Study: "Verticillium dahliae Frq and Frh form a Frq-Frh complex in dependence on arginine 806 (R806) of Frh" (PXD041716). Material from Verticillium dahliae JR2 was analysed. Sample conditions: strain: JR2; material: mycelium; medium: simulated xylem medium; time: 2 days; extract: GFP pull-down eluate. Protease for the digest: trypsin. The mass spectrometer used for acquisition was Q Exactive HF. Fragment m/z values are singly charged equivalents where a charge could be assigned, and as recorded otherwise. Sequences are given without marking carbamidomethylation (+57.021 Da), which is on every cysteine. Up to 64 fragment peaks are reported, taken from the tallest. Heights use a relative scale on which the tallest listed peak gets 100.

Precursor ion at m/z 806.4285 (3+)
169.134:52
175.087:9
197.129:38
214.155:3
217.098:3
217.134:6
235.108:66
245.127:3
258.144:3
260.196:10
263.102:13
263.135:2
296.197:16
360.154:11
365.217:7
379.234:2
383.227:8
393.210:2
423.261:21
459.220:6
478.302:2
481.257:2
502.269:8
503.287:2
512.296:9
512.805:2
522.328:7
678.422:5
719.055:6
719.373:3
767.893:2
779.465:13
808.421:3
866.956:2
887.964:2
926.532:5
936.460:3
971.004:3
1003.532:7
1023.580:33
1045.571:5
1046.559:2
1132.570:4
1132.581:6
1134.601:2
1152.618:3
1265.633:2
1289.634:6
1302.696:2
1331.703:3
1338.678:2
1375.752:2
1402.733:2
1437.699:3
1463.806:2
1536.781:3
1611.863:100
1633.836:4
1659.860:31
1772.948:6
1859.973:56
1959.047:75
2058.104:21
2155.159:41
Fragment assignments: 260.196: y2, 423.261: y3, 522.328: y4, 678.422: y6, 779.465: y7, 926.532: y8, 1023.580: y9, 512.296: y9^2, 1152.618: y10, 1289.634: y11, 1402.733: y12, 1659.860: y15, 1772.948: y16, 1859.973: y17, 1959.047: y18, 2058.104: y19, 2155.159: y20, 719.055: y20^3, 263.102: b2, 360.154: b3, 459.220: b4, 1265.633: b12, 503.287: y9-18^2, 235.108: a2, 169.134: internal-PV-28, 197.129: internal-PV, 217.134: internal-FP-28, 245.127: internal-FP, 258.144: internal-SIG, 296.197: internal-PVV, 383.227: internal-PVVS, 502.269: internal-PFTGV
Proposed sequence: DFPVVSIGSLLDEPFTGVVYLK and a sodium ion in place of a proton (+21.982 Da), position not fixed by the fragments
How sure: 90%
Also possible: nothing close